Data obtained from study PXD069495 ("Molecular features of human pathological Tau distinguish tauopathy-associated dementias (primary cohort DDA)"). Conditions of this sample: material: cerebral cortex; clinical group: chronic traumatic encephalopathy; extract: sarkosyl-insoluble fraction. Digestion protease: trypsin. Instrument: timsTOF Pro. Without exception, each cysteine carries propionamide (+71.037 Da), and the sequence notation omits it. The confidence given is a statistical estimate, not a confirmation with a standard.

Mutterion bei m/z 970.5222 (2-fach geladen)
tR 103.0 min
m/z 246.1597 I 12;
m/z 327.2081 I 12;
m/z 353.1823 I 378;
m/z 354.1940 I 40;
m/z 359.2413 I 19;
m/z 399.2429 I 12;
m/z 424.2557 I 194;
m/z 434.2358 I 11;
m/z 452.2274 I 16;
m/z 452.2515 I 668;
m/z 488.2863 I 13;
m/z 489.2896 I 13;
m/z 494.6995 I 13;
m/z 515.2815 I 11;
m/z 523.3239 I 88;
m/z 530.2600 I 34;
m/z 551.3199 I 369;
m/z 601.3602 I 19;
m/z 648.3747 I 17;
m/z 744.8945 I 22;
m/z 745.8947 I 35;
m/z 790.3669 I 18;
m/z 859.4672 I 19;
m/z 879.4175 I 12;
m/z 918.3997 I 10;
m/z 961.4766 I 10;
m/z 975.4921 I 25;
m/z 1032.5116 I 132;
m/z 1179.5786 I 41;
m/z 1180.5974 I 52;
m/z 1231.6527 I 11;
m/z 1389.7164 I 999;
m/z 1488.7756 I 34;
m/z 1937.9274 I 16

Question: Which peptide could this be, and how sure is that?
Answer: [Gln->pyro-Glu]-QLQVVPLFGDMQIELAR 99%

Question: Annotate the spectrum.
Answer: 246.1597 is y2, 353.1823 is b3, 359.2413 is y3, 424.2557 is a4, 434.2358 is b4-18, 452.2515 is b4, 488.2863 is y4, 523.3239 is a5, 530.2600 is internal PLFGD, 551.3199 is b5, 601.3602 is y5, 648.3747 is b6, 744.8945 is y13^2, 975.4921 is y8, 1032.5116 is y9, 1179.5786 is y10, 1389.7164 is y12, 1488.7756 is y13

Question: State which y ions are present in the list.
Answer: y2, y3, y4, y5, y8, y9, y10, y12 and y13.

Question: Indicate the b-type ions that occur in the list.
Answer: b3, b4, b5 and b6.

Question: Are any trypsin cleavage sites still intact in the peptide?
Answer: Zero missed sites.

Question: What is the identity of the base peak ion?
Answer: m/z 1389.7164 corresponds to y12, i.e. the last 12 residues (PLFGDMQIELAR), charge 1+.